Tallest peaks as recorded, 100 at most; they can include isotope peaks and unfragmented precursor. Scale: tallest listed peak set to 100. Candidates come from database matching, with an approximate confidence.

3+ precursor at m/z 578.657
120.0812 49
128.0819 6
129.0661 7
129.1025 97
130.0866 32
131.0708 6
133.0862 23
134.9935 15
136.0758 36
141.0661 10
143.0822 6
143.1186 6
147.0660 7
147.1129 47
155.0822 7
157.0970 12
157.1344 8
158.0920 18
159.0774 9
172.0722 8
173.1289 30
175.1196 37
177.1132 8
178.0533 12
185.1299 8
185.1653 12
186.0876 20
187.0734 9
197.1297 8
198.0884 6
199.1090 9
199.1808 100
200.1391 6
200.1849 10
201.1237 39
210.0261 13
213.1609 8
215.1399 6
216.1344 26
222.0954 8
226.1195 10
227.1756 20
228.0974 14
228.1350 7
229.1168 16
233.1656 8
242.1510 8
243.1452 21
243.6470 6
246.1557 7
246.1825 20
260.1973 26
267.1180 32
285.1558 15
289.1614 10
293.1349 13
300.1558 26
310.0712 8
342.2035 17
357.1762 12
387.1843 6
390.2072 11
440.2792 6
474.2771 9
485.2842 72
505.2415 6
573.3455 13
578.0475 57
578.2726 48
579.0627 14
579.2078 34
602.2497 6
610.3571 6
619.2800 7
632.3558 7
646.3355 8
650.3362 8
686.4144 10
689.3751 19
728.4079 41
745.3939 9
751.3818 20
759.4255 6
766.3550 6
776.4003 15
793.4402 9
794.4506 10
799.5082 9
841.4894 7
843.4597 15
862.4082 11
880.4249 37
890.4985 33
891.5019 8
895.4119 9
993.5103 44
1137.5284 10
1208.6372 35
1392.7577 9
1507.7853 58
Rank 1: LIDAISKIETSSTDLK
Chance of being right: 99%
Mods: none
Chemical formula: C75H132N18O28
Monoisotopic mass: 1732.9458 Da
Share of listed intensity explained: 33%
Source protein: Dolichyl-phosphate beta-glucosyltransferase (ALG5, P40350)
Taxon: Saccharomyces cerevisiae
Precursor neutral mass: 1732.949 Da
Order not fixed by the main ion series: A4-I5, S6-K7, S11-D14
Assignments: y1-H2O at 129.1025 | y1-NH3 at 130.0866 | y1 at 147.1129 | a2 at 199.1808 | a2 13C at 200.1849 | b2 at 227.1756 | y2 at 260.1973 | internal IDA at 300.1558 | b3 at 342.2035 | y6 at 650.3362 | y14-H2O^2+ at 745.3939 | y7 at 751.3818 | y8-H2O at 862.4082 | y8 at 880.4249 | y9 at 993.5103 | y11 at 1208.6372 | y13 at 1392.7577 | y14 at 1507.7853

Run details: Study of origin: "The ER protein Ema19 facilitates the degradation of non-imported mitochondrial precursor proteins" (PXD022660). Species in the dataset: Chlamydomonas reinhardtii and Saccharomyces cerevisiae. Experimental condition: material: cell lysate; medium: full medium with 2% glucose; extract: GFP-Trap co-immunoprecipitation, on-bead tryptic digest. Proteolysis: trypsin. These spectra were measured on Q Exactive HF. Fragment peaks have been charge-reduced to 1+ wherever their charge could be determined.